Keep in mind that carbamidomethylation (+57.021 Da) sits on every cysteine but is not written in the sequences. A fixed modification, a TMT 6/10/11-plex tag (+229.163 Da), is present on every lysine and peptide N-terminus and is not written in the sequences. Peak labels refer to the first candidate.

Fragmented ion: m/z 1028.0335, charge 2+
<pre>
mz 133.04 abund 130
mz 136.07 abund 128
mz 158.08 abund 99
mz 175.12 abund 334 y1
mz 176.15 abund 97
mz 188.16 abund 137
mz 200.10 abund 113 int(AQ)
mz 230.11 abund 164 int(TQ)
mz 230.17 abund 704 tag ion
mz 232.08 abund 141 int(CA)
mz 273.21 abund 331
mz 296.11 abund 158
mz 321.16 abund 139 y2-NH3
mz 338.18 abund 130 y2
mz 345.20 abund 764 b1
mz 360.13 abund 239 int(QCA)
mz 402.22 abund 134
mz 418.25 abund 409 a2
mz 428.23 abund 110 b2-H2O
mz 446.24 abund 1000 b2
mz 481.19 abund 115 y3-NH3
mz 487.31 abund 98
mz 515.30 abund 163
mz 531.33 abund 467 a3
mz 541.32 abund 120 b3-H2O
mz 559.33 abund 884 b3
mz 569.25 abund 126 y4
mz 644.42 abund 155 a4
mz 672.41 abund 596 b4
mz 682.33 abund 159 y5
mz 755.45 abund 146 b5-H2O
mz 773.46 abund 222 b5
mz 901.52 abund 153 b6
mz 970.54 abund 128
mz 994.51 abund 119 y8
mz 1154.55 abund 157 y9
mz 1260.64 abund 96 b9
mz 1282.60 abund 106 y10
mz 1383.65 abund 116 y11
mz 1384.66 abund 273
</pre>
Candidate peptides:
1) DTLITQCAQILACYR [99%]
Mods: only the fixed ones
Chemical formula: C85[13C]4H148N23[15N]O27S2
Mass error: +1.6 ppm
Matched intensity: 81%
Bond coverage: 12 of 14
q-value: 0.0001
Protein's organism: Homo sapiens
Measured neutral mass: 2054.052 Da
Residues whose order the peaks leave open: A8-Q9, A12-C13

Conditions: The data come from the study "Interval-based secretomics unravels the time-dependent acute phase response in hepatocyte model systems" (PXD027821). The sample originates from Homo sapiens. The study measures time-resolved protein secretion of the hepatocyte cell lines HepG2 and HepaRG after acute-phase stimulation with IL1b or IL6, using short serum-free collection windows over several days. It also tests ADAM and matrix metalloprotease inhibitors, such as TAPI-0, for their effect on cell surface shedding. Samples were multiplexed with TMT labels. The sample: material: secretome (cell culture supernatant). Protease: trypsin. The instrument was Q Exactive.